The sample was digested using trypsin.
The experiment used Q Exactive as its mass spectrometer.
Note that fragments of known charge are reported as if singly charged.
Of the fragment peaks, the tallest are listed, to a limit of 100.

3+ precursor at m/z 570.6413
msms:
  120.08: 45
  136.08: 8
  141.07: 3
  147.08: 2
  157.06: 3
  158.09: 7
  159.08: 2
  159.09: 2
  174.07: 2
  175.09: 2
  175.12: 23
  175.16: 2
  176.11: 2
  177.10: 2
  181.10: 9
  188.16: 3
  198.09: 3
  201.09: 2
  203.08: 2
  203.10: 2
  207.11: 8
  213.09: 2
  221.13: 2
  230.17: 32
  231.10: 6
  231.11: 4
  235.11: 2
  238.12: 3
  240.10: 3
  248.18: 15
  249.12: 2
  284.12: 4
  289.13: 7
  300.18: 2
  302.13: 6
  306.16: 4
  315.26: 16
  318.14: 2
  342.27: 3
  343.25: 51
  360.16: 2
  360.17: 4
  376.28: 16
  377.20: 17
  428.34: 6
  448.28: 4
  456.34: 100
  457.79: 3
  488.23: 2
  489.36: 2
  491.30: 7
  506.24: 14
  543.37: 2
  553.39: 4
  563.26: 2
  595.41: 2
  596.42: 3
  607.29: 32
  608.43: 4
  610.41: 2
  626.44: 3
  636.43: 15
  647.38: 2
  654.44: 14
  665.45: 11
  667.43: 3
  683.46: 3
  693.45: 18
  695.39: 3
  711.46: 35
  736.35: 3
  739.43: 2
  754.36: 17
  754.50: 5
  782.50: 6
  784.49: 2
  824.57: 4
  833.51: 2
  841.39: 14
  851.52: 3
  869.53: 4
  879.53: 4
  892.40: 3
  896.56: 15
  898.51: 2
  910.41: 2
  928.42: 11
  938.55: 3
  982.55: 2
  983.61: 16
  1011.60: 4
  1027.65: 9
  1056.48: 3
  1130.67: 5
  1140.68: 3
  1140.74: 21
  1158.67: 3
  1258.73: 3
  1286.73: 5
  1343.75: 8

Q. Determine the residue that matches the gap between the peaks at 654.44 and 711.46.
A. Delta = 57.02; match: glycine (G) (residue mass 57.02).

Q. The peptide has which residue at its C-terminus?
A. Residue: arginine (R).

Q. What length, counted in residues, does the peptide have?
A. 14 residues.

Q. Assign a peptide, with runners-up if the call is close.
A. (tmt)-ILPTGASSFTEAMR
Assignment confidence: 0.99

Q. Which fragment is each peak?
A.
ion	m/z
immonium F	120.08
int. TG-H2O	141.07
y1-NH3	158.09
int. TG	159.08
int. AM-CO	175.09
y1	175.12
int. EA	201.09
int. AM	203.08
int. TE-CO	203.10
int. SF-CO	207.11
int. TE-H2O	213.09
int. FT-CO	221.13
tag ion	230.17
int. TE	231.10
int. FT-H2O	231.11
int. SF	235.11
int. FT	249.12
int. TEA-H2O	284.12
y2-NH3	289.13
int. TEA	302.13
y2	306.16
a1	315.26
b1	343.25
y3-NH3	360.17
y3	377.20
a2	428.34
b2	456.34
y4-H2O	488.23
y4	506.24
b3	553.39
y5	607.29
a4	626.44
b4-H2O	636.43
b4	654.44
a5	683.46
b5-H2O	693.45
b5	711.46
y6-H2O	736.35
y6	754.36
a6	754.50
b6	782.50
y7	841.39
b7-H2O	851.52
b7	869.53
y8-H2O	910.41
y8	928.42
b8-H2O	938.55
y10	1056.48

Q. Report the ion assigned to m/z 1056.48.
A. The signal at m/z 1056.48 corresponds to y10, namely the last 10 residues (GASSFTEAMR), charge 1+.

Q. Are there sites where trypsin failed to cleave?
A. Zero.

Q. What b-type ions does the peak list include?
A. b1, b2, b3, b4, b5, b6 and b7.

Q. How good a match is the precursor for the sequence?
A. Theoretical m/z 570.6413; mass error 0.0 ppm.